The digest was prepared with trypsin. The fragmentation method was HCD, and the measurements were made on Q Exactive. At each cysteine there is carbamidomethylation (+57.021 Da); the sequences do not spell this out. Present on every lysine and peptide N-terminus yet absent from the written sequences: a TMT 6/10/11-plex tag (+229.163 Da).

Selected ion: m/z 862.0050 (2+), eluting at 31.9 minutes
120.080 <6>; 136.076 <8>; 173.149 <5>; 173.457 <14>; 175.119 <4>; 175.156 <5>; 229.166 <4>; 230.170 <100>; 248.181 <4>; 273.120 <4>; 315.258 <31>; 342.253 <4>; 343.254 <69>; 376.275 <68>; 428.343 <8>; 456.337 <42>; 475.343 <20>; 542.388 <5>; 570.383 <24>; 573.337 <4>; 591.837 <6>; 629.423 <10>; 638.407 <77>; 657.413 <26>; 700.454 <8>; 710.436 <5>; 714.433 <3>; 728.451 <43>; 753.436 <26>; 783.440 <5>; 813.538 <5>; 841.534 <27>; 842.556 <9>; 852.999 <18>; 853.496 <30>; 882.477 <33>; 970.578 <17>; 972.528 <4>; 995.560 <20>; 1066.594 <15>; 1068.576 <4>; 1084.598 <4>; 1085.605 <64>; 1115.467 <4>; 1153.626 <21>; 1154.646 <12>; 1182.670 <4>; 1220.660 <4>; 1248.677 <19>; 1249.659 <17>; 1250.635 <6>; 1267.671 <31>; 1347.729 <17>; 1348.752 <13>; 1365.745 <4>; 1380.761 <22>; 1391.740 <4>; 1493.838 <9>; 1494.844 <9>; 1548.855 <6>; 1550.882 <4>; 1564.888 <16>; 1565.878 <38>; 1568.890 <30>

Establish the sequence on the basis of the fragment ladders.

Neutral mass 1721.995 Da (precursor m/z 862.0050, 2+).

y series read C-terminus first; origin at water plus a proton (19.018):
y1 376.275: +357.257 = K(+229.16)
y2 475.343: +99.068 = V
y3 638.407: +163.064 = Y
y4 753.436: +115.029 = D
y5 882.477: +129.041 = E
y6 995.560: +113.083 = L/I
y7 1066.594: +71.034 = A
y8 1153.626: +87.032 = S
y9 1267.671: +114.045 = N
y10 1380.761: +113.090 = L/I
Spacing between the final y ion and MH+: 342.24 = L/I with the terminal +229.16

b-ion series, N-terminus onward, starting at 1.007 (a proton):
b1 343.254: +342.247 = L/I with the terminal +229.16
b2 456.337: +113.083 = L/I
b3 570.383: +114.046 = N
b4 657.413: +87.030 = S
b5 728.451: +71.038 = A
b6 841.534: +113.083 = L/I
b7 970.578: +129.044 = E
b8 1085.605: +115.027 = D
b9 1248.677: +163.072 = Y
b10 1347.729: +99.052 = V
From the last b ion up to MH+ less water: 357.26 = K(+229.16)

Peptide matched to the spectrum: LINSAIEDYVK, computed mass 1721.997 Da. These steps cannot tell L from I.

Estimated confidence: high
Fragment annotation:
136.076 → imm(Y)
230.170 → tag ion
273.120 → internal NSA
315.258 → a1
343.254 → b1
376.275 → y1
428.343 → a2
456.337 → b2
475.343 → y2
542.388 → a3
570.383 → b3
629.423 → a4
638.407 → y3
657.413 → b4
700.454 → a5
710.436 → b5-H2O
728.451 → b5
753.436 → y4
813.538 → a6
841.534 → b6
852.999 → precursor-H2O++
853.496 → precursor-NH3++
882.477 → y5
970.578 → b7
995.560 → y6
1066.594 → y7
1068.576 → b8-NH3
1085.605 → b8
1153.626 → y8
1248.677 → b9
1249.659 → y9-H2O
1250.635 → y9-NH3
1267.671 → y9
1347.729 → b10
1380.761 → y10